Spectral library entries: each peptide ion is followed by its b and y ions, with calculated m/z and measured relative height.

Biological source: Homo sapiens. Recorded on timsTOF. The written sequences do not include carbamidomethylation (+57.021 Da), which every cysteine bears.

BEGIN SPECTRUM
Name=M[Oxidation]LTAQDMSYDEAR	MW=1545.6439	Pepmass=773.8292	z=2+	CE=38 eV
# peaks
261.127[50] [b2]
362.174[43] [b3]
375.199[48] [y3]
433.212[27] [b4]
490.226[22] [y4]
561.270[36] [b5]
653.289[85] [y5]
676.297[5] [b6]
740.321[100] [y6]
807.338[29] [b7]
871.361[34] [y7]
894.370[22] [b8]
986.388[39] [y8]
1114.447[39] [y9]
1185.484[34] [y10]
1286.532[28] [y11]
END SPECTRUM

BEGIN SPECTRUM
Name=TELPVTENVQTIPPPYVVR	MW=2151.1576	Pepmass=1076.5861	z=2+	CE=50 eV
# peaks
344.182[55] [b3]
540.303[29] [b5]
633.372[100] [y5]
641.350[7] [b6]
730.425[45] [y6]
827.477[64] [y7]
884.436[40] [b8]
940.561[14] [y8]
983.504[52] [b9]
1041.609[26] [y9]
1111.563[6] [b10]
1169.668[65] [y10]
1268.736[32] [y11]
1325.695[45] [b12]
END SPECTRUM

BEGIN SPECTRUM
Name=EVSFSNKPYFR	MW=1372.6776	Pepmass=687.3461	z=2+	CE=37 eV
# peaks
316.150[18] [b3]
322.187[43] [y2]
485.251[14] [y3]
582.303[100] [y4]
710.398[64] [y5]
824.441[33] [y6]
911.473[64] [y7]
1058.542[8] [y8]
1145.574[31] [y9]
1244.642[32] [y10]
END SPECTRUM

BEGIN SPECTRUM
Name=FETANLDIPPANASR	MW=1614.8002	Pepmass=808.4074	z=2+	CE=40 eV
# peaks
277.118[76] [b2]
449.203[72] [b4]
563.246[81] [b5]
615.321[38] [y6]
676.330[32] [b6]
712.374[100] [y7]
791.357[33] [b7]
825.458[54] [y8]
904.441[33] [b8]
940.485[14] [y9]
1053.569[25] [y10]
END SPECTRUM

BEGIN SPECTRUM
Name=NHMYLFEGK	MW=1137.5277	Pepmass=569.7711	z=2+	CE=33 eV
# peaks
204.134[67] [y2]
333.177[90] [y3]
383.150[62] [b3]
480.245[50] [y4]
546.213[67] [b4]
593.329[36] [y5]
659.297[100] [b5]
756.393[51] [y6]
806.365[36] [b6]
887.433[59] [y7]
END SPECTRUM

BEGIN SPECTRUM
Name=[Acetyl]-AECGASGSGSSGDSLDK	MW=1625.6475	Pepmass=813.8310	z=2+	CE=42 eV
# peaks
243.098[49] [b2]
262.140[46] [y2]
375.224[35] [y3]
403.128[39] [b3]
460.150[78] [b4]
462.256[100] [y4]
531.187[58] [b5]
577.283[6] [y5]
618.219[38] [b6]
634.304[38] [y6]
675.240[37] [b7]
721.336[28] [y7]
808.368[43] [y8]
865.390[35] [y9]
952.422[7] [y10]
1009.443[39] [y11]
1096.475[54] [y12]
1167.512[71] [y13]
1224.534[31] [y14]
END SPECTRUM

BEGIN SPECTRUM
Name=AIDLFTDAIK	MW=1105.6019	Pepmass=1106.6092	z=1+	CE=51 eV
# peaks
300.155[67] [b3]
446.261[86] [y4]
547.309[100] [y5]
560.308[45] [b5]
661.356[55] [b6]
776.383[73] [b7]
847.420[34] [b8]
960.504[55] [b9]
END SPECTRUM